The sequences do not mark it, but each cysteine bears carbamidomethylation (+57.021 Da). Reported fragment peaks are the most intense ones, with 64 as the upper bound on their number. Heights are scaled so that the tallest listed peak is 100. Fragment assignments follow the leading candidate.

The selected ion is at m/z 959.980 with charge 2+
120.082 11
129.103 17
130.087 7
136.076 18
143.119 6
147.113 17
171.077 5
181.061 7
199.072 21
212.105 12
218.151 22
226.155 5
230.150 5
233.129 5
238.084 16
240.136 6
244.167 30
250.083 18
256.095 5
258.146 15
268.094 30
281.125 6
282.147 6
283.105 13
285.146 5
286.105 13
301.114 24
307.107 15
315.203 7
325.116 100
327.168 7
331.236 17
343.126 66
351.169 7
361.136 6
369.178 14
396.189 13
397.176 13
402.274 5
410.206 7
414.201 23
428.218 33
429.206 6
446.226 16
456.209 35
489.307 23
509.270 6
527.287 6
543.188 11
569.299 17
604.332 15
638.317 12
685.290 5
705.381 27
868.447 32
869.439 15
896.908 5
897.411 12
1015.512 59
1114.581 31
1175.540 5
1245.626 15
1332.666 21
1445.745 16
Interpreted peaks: 147.113 -> y1+ | 218.151 -> y2+ | 331.236 -> y3+ | 402.274 -> y4+ | 489.307 -> y5+ | 604.332 -> y6+ | 705.381 -> y7+ | 868.447 -> y8+ | 1015.512 -> y9+ | 1114.581 -> y10+ | 1245.626 -> y11+ | 1332.666 -> y12+ | 1445.745 -> y13+ | 361.136 -> b4+ | 129.103 -> y1-H2O+ | 130.087 -> y1-NH3+ | 199.072 -> b2-H2O+ | 286.105 -> b3-H2O+ | 343.126 -> b4-H2O+ | 456.209 -> b5-H2O+ | 569.299 -> b6-H2O+ | 240.136 -> internal SGI-H2O | 258.146 -> internal SGI | 410.206 -> internal VFY | 120.082 -> F immonium | 136.076 -> Y immonium
Candidate peptides:
1. [+42.0106]-SSSGILSMVFYTDSAIAK, probability 99%
Modifications: acetylation on the N-terminus | Chemical formula: C85H135N19O29S | Calculated monoisotopic mass: 1917.9394 Da | Intensity explained: 50% | Cleavages seen: 14 of 17 | Taxon: Homo sapiens | Measured neutral mass: 1917.945 Da

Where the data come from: The sample was sourced from Homo sapiens. The digestion used trypsin. The data were collected using HCD fragmentation.